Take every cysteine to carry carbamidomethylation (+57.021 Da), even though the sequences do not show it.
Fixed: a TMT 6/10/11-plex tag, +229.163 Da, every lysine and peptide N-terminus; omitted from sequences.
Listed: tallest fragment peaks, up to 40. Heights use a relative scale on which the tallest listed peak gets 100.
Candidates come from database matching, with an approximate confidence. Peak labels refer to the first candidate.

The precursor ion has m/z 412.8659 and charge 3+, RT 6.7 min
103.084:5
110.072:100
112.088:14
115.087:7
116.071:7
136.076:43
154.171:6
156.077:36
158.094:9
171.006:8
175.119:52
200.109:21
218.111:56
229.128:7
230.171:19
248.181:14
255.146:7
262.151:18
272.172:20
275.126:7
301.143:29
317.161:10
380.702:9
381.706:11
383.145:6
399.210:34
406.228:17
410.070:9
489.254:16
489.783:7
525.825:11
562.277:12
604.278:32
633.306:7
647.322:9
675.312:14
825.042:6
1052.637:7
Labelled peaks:
mz,ion
110.072,immonium H
112.088,immonium R-17
136.076,immonium Y
158.094,y1-17
175.119,y1
200.109,y3^2
230.171,cleaved tag
262.151,y2
317.161,y5^2
399.210,y3
489.254,b3
562.277,y4
604.278,b4
633.306,y5
647.322,a5
675.312,b5
Interpretation: GSN(deam)DAYHSR
Confidence in the match: high
Also possible: none found
Modified residues: deamidation on N3
Formula: C48[13C]4H78N15[15N]O19
Precursor mass error: +2.0 ppm
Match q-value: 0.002
Order not fixed by the main ion series: G1-N3

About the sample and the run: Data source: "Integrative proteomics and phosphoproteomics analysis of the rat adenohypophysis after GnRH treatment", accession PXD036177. Source species: Rattus norvegicus. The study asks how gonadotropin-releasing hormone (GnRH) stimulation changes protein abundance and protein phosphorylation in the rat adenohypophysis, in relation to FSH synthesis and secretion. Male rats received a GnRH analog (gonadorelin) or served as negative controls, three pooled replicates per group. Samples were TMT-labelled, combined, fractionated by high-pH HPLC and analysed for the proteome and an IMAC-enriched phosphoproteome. Experimental condition: material: adenohypophysis; multiplexed conditions: negative control and GnRH (gonadorelin) treated. Proteolysis: trypsin. Note that the data were acquired on Q Exactive HF with HCD fragmentation.